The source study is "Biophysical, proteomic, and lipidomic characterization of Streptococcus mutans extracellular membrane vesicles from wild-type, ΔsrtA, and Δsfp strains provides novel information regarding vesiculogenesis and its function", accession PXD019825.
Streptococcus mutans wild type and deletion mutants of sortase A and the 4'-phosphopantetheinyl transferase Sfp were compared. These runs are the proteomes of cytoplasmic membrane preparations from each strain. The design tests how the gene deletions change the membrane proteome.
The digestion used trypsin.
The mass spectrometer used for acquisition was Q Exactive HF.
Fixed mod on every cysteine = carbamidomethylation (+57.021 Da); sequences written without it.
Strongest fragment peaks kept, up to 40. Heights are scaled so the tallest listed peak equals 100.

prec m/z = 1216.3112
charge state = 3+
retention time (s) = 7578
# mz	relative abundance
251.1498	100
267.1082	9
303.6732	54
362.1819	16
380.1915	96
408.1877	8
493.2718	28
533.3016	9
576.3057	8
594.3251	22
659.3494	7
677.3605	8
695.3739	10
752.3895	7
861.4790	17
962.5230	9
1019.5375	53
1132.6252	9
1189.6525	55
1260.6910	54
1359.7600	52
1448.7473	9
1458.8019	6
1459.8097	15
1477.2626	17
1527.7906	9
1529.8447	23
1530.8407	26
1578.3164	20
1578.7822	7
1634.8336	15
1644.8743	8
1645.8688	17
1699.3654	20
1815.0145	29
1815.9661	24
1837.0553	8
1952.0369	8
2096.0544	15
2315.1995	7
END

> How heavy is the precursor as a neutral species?
The neutral mass is 3645.912 Da, from (m/z − 1.00728) × 3.

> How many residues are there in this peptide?
37 amino acid residues.

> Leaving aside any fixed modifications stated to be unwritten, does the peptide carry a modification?
No reportable modification.

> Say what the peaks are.
533.3016: y5
861.4790: y9
962.5230: y10
1019.5375: y11
1132.6252: y12
1189.6525: y13
1260.6910: y14
1359.7600: y15
1458.8019: y16
1529.8447: y17
1644.8743: y18
1815.0145: y20
1952.0369: y21
251.1498: b2
380.1915: b3
493.2718: b4
594.3251: b5
695.3739: b6
752.3895: b7
362.1819: b3-H2O
576.3057: b5-H2O
677.3605: b6-H2O
267.1082: int(HE)
1530.8407: y17 13C

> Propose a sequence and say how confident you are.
{"IHELTTGPEILEAFGSHGLDAVVAGIGTGGTITGISR": 0.99}

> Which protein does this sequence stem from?
Cysteine synthase (cysK, A0AAX1JZP6), residues 153 to 189.

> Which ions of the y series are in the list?
y5, y9, y10, y11, y12, y13, y14, y15, y16, y17, y18, y20 and y21.

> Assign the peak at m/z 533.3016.
m/z 533.3016 is due to y5, that is, the last 5 residues (TGISR), charge 1+.